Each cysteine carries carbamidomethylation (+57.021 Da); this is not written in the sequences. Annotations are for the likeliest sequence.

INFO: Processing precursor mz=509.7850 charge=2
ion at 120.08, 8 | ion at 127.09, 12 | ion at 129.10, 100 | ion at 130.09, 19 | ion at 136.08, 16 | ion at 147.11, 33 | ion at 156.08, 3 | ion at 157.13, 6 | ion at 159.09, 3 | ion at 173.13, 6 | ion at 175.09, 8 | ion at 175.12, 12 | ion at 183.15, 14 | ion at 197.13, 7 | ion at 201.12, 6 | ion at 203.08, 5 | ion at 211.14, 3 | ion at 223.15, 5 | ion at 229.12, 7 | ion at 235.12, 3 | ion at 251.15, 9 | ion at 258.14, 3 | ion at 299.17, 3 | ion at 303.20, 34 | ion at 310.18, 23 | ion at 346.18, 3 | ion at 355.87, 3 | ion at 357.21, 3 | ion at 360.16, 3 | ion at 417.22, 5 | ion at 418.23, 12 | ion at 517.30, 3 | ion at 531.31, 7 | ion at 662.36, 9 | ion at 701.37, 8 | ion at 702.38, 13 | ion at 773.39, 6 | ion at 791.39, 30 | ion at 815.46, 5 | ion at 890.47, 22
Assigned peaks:
- 129.10: y1-18
- 130.09: y1-17
- 147.11: y1
- 211.14: b2-17
- 303.20: y3
- 357.21: b3
- 360.16: int. VEM
- 418.23: y4
- 531.31: y5
- 662.36: y6
- 773.39: b7
- 791.39: y7
- 890.47: y8
Proposed peptide: KVEMLDGVK
Certainty: confident
Modifications: none | Formula: C44H79N11O14S | Mass error: +2.5 ppm | Intensity explained: 58% | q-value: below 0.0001 | Stretches of unproven order: none

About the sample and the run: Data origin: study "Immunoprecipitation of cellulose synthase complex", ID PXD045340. Derived from Arabidopsis thaliana. Sample details: material: seedlings; genotype: expressing LTi6b-GFP; treatment: control bait LTi6b-GFP; time: 10 days old; extract: GFP-Trap immunoprecipitation, on-bead trypsin digest. Enzyme: trypsin. Setup: Q Exactive, HCD.